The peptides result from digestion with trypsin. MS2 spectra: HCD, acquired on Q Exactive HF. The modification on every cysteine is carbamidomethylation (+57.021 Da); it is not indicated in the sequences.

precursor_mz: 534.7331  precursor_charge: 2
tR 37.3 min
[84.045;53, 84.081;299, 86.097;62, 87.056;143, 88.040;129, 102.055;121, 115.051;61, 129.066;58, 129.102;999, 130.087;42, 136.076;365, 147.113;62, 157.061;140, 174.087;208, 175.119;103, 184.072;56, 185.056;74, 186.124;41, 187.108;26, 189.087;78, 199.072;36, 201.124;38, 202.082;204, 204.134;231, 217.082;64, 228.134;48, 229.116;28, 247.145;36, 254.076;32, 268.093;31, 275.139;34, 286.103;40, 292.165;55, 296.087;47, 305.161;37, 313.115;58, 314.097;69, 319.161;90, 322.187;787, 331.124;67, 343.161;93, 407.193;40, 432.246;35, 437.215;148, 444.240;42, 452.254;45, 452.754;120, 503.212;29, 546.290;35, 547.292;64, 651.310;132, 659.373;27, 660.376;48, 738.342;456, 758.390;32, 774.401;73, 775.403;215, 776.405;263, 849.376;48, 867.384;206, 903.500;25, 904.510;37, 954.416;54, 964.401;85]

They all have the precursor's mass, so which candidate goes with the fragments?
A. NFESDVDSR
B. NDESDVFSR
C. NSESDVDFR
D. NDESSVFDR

Answer: C
Looking at matched b and y ions, we get 2 for A, 2 for B, 9 for C and 3 for D.

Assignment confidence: near certain
Marked peaks: 84.045 Imm-E-H2O, 87.056 a1, 88.040 Imm-D, 102.055 Imm-E, 174.087 a2, 175.119 y1, 184.072 b2-H2O, 185.056 b2-NH3, 202.082 b2, 305.161 y2-NH3, 313.115 b3-H2O, 314.097 b3-NH3, 322.187 y2, 331.124 b3, 437.215 y3, 651.310 y5, 738.342 y6, 849.376 y7-H2O, 867.384 y7, 954.416 y8